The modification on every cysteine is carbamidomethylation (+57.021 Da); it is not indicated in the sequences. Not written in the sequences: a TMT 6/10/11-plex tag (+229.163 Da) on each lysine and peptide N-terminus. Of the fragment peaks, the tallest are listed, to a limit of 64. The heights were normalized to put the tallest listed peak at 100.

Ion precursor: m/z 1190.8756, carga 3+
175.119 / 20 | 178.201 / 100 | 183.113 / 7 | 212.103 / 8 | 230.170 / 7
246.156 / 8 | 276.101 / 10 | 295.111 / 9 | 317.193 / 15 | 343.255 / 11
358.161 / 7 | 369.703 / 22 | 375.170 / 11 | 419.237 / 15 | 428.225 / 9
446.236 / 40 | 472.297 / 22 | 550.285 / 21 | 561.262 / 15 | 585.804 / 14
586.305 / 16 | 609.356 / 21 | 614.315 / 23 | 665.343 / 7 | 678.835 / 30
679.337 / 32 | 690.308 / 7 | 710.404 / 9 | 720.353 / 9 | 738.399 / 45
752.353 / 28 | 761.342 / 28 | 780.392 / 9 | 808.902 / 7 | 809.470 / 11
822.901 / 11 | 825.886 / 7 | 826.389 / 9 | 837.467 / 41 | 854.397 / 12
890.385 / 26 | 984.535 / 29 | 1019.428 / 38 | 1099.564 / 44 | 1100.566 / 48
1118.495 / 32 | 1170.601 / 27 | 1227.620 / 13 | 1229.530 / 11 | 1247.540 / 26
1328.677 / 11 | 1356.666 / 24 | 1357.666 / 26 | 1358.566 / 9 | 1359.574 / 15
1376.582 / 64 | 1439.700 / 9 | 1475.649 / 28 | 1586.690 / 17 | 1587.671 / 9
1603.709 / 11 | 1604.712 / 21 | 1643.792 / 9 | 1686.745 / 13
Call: LEHEVFDAGEM[+15.9949]FGIM[+15.9949]QVEEVEEAEDEAAR
Est. probability: 0.99
Modifications: oxidation on M11 and oxidation on M15
Formula: C149[13C]4H233N36[15N]O57S2
Calculated mass: 3569.6017 Da
Error: +0.9 ppm
Matched intensity: 87%
Bonds covered: 27 of 28
Source protein: Tubulin--tyrosine ligase-like protein 12 (Ttll12, Q3UDE2)
Taxon: Mus musculus
Precursor neutral mass: 3569.605 Da
Ion assignments:
- 175.119: y1
- 246.156: y2
- 317.193: y3
- 446.236: y4
- 561.262: y5
- 690.308: y6
- 761.342: y7
- 890.385: y8
- 1019.428: y9
- 1118.495: y10
- 1247.540: y11
- 1376.582: y12
- 1475.649: y13
- 1603.709: y14
- 343.255: b1
- 472.297: b2
- 609.356: b3
- 738.399: b4
- 369.703: b4(2+)
- 837.467: b5
- 419.237: b5(2+)
- 984.535: b6
- 1099.564: b7
- 550.285: b7(2+)
- 1170.601: b8
- 585.804: b8(2+)
- 1227.620: b9
- 614.315: b9(2+)
- 1356.666: b10
- 678.835: b10(2+)
- 752.353: b11(2+)
- 825.886: b12(2+)
- 854.397: b13(2+)
- 428.225: y4-18
- 1229.530: y11-18
- 1358.566: y12-18
- 1586.690: y14-17
- 1686.745: y15-64
- 1439.700: b11-64
- 1643.792: b13-64
- 710.404: a4
- 809.470: a5
- 1328.677: a10
- 276.101: internal M[+15.9949]Q
- 295.111: internal M[+15.9949]F
- 358.161: internal VEE
- 375.170: internal M[+15.9949]QV
- 230.170: cleaved tag
- 586.305: b8(2+) iso1
- 679.337: b10(2+) iso1
- 826.389: b12(2+) iso1
- 1100.566: b7 iso1
- 1357.666: b10 iso1
- 1359.574: y12-18 iso1
- 1604.712: y14 iso1

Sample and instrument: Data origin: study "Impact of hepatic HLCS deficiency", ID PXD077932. Sample from Mus musculus. Proteolysis was carried out with trypsin. Fragment spectra were generated by HCD and measured on Orbitrap Fusion Lumos.